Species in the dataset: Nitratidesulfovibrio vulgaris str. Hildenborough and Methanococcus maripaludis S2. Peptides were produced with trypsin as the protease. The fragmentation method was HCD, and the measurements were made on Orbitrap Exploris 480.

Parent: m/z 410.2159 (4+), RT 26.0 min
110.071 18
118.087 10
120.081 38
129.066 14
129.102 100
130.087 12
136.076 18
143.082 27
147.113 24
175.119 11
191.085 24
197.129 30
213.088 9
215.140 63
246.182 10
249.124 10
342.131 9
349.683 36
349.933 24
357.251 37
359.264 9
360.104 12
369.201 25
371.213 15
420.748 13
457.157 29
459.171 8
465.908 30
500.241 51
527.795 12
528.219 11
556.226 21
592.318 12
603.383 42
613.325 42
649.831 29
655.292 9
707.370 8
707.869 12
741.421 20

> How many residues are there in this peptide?
It has 14 residues.

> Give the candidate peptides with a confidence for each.
* EIPDEDVVKIMGHR - 99%

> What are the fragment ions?
Imm-H = 110.071, y1 = 175.119, a2 = 215.140, PDE internal = 342.131, y12^4+ = 349.683, y12^4+ isotope = 349.933, DED internal = 360.104, y3 = 369.201, y6^2+ = 371.213, y7^2+ = 420.748, PDED internal = 457.157, DEDV internal = 459.171, y12^3+ = 465.908, y4 = 500.241, y9^2+ = 527.795, PDEDV internal = 556.226, y10^2+ = 592.318, y5 = 613.325, y11^2+ = 649.831, PDEDVV internal = 655.292, y6 = 741.421